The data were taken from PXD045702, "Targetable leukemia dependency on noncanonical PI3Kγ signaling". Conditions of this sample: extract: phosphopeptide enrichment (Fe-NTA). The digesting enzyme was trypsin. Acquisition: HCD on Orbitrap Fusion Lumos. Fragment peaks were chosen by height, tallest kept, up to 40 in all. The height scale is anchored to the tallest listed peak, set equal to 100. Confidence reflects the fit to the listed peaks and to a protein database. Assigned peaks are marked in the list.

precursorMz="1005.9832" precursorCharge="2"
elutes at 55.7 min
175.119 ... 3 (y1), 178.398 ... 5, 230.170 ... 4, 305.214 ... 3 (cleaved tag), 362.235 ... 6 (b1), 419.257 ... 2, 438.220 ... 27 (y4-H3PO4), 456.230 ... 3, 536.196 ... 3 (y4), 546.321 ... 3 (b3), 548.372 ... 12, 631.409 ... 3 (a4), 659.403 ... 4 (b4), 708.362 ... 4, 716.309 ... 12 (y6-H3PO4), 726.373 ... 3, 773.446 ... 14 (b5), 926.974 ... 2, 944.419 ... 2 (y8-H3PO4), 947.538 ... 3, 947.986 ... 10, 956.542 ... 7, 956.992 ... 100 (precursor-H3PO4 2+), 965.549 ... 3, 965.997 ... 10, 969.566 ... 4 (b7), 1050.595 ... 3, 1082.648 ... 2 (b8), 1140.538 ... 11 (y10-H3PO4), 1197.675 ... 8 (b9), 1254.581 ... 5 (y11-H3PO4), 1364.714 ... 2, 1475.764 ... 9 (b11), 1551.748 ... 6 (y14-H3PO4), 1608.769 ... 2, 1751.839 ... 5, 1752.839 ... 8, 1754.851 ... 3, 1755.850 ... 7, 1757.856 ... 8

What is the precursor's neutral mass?
2009.952 Da, from (m/z − 1.00728) × 2.

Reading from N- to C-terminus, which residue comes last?
That is arginine (R).

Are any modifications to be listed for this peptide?
Yep: a TMTpro tag on the N-terminus and phosphorylation on S14.

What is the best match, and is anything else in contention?
(+304.21)-GPSLNPVLDYDHGS(+79.97)R (near certain, 99%)

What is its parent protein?
Matrin-3 (MATR3, P43243), residues 193 to 207.